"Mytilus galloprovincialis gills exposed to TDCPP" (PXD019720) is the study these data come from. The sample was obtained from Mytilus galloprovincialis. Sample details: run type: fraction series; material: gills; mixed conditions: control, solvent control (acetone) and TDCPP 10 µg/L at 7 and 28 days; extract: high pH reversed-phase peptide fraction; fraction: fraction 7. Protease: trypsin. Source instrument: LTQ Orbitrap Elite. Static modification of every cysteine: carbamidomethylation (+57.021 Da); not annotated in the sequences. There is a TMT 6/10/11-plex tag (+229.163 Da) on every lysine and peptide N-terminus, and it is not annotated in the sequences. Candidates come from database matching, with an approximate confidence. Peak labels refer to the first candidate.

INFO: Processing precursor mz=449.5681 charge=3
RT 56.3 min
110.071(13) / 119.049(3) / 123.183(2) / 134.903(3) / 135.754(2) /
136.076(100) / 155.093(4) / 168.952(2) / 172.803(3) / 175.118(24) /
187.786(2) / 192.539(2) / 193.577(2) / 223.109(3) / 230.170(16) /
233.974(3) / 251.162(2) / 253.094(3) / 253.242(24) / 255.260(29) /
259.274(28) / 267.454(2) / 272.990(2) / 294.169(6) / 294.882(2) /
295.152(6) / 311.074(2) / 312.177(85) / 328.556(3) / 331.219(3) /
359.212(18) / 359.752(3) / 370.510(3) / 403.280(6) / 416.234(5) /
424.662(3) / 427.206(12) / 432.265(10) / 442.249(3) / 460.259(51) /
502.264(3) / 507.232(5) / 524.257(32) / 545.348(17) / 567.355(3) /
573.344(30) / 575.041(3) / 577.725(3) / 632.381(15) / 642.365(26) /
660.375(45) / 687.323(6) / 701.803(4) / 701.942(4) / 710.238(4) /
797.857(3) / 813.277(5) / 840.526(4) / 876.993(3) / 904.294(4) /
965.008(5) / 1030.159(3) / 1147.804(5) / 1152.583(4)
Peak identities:
175.118  y1
312.177  y2
427.206  y3
524.257  y4
687.323  y5
359.212  b1
460.259  b2
573.344  b3
660.375  b4
294.169  y2-H2O
295.152  y2-NH3
507.232  y4-NH3
442.249  b2-H2O
642.365  b4-H2O
331.219  a1
432.265  a2
545.348  a3
632.381  a4
253.094  internal DH
110.071  immonium H
136.076  immonium Y
230.170  cleaved tag
Putative peptide: ETLSYPDHR (99%)
Modified residues: only the fixed ones; Theoretical neutral mass: 1345.6829 Da; Source protein: Deltamethrin resistance protein prag01 domain-containing protein (MGAL_10B012472, A0A8B6CSF1); Neutral mass: 1345.682 Da; Stretches of unproven order: none